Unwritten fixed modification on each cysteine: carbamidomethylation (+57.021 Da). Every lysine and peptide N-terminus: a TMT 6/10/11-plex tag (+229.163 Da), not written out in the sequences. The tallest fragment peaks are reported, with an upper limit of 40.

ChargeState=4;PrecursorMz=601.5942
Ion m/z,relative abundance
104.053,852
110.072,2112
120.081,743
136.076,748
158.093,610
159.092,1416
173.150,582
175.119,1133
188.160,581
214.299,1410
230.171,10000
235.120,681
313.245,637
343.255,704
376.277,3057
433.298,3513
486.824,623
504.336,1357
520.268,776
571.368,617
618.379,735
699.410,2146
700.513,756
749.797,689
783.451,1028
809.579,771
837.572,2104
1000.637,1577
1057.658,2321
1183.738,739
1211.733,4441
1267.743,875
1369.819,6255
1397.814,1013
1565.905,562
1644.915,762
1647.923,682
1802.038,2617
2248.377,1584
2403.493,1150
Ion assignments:
* 376.28 = y1
* 433.30 = y2
* 504.34 = y3
* 618.38 = y4
* 343.26 = b1
* 700.51 = b2
* 837.57 = b3
* 1000.64 = b4
* 1057.66 = b5
* 1211.73 = b7
* 1397.81 = b8
* 699.41 = b8++
* 1565.91 = b10-H2O
* 783.45 = b10-H2O++
* 809.58 = a3
* 1183.74 = a7
* 1369.82 = a8
* 104.05 = immonium M
* 110.07 = immonium H
* 136.08 = immonium Y
* 159.09 = immonium W
* 230.17 = tag ion
Putative peptide: LKHYGPGWVSMANAGK [0.99]
PTMs: only the fixed ones
Cleavages seen: 11 of 15
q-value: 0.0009
Protein match: Peptidyl-prolyl cis-trans isomerase B (PPIB, P23284)
Residues: 130-145

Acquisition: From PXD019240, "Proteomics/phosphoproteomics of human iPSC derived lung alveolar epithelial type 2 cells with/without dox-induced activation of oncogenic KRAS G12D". The sample was obtained from Homo sapiens. Conditions of this sample: strain: iPSC line with NKX2-1 GFP and SFTPC tdTomato reporters; material: iPSC-derived alveolar epithelial type 2 cells; genotype: doxycycline-inducible KRAS G12D in AAVS1; extract: whole proteome; tmt mix: doxycycline vs vehicle. Proteins were cut into peptides with trypsin. Spectra were acquired on Q Exactive HF-X. Fragment m/z values are singly charged equivalents where a charge could be assigned, and as recorded otherwise.